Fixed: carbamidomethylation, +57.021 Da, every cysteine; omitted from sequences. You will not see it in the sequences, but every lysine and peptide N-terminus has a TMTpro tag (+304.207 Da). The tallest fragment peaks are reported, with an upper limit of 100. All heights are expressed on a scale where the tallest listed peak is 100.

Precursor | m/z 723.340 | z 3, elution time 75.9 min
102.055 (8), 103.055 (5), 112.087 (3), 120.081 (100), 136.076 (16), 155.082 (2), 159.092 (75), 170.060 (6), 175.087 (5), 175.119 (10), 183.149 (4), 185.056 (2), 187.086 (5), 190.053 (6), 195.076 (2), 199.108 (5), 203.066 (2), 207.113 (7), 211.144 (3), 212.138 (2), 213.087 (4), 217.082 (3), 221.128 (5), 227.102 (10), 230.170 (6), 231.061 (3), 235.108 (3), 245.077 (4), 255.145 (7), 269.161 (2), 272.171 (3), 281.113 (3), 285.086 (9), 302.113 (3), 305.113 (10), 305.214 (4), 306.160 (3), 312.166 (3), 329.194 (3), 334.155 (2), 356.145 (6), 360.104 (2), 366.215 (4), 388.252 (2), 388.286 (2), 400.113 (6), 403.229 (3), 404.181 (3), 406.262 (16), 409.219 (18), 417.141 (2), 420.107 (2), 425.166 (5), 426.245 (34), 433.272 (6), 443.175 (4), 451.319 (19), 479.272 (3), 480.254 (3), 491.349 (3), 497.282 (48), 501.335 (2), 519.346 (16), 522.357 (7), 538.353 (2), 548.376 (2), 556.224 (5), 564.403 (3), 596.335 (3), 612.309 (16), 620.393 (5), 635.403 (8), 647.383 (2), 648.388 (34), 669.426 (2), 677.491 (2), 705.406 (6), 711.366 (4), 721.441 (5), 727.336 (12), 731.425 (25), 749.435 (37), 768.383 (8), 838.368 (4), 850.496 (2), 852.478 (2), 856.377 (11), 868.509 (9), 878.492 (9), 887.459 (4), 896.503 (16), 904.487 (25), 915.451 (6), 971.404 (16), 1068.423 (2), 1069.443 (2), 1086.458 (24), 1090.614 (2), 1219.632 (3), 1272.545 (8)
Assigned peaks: 175.119 is y1 +R; 272.171 is y2 +P; 329.194 is y3 +G; 426.245 is y4 +P; 497.282 is y5 +A; 612.309 is y6 +D; 727.336 is y7 +D; 856.377 is y8 +E; 971.404 is y9 +D; 406.262 is b1 +T; 519.346 is b2 +L; 648.388 is b3 +E; 749.435 is b4 +T; 896.503 is b5 +F; 255.145 is y2-NH3; 312.166 is y3-NH3; 409.219 is y4-NH3; 480.254 is y5-NH3; 838.368 is y8-H2O; 1068.423 is y10-H2O; 501.335 is b2-H2O; 731.425 is b4-H2O; 878.492 is b5-H2O; 491.349 is a2; 620.393 is a3; 721.441 is a4; 868.509 is a5; 155.082 is internal PG; 203.066 is internal DD-CO; 217.082 is internal DE-CO; 231.061 is internal DD; 245.077 is internal DE; 302.113 is internal WD; 306.160 is internal FW-CO; 334.155 is internal FW; 360.104 is internal DDE; 417.141 is internal WDD; 102.055 is immonium E; 112.087 is immonium R-NH3; 120.081 is immonium F; 159.092 is immonium W; 305.214 is tag ion
Sequences that fit:
- TLETFWDDEDDAPGPR [99%]
PTMs: only the fixed ones
Share of listed intensity explained: 65%
Bond coverage: 14 of 15
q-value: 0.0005
Neutral mass: 2166.998 Da
Order not shown by the fragments: W6-D7

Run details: The sample was sourced from Arabidopsis thaliana. The peptides result from digestion with trypsin. Spectra were acquired by HCD fragmentation; the instrument was Q Exactive HF.